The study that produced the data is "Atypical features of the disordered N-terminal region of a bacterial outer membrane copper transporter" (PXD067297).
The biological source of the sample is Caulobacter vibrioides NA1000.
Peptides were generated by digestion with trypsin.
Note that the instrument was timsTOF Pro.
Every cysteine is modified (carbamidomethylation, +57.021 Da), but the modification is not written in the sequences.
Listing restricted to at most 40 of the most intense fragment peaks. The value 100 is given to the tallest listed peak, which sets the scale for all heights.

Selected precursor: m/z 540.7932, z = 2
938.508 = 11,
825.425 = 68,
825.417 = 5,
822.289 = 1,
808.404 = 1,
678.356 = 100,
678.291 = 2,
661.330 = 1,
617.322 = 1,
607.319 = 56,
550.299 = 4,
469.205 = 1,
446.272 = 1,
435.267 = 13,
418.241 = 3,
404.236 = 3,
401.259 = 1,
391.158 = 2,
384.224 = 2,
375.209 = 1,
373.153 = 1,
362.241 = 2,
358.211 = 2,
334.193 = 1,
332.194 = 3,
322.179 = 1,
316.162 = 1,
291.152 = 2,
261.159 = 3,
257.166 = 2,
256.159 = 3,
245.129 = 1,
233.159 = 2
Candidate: AALFAGDLFR
Match confidence: almost certain
Modifications: none
Chemical formula: C51H77N13O13
Monoisotopic mass: 1079.5764 Da
Mass error: -4.2 ppm
Backbone bonds with an ion: 6 of 9
Precursor neutral mass: 1079.572 Da
Cleavage: one end was not made by the enzyme
Stretches of unproven order: L8-R10
Labelled peaks:
int(LF) 261.159
int(ALF) 332.194
int(FAGD) 391.158
y3-17 418.241
y3 435.267
y4 550.299
y5 607.319
y6-17 661.330
y6 678.356
y7-17 808.404
y7 825.425
y8 938.508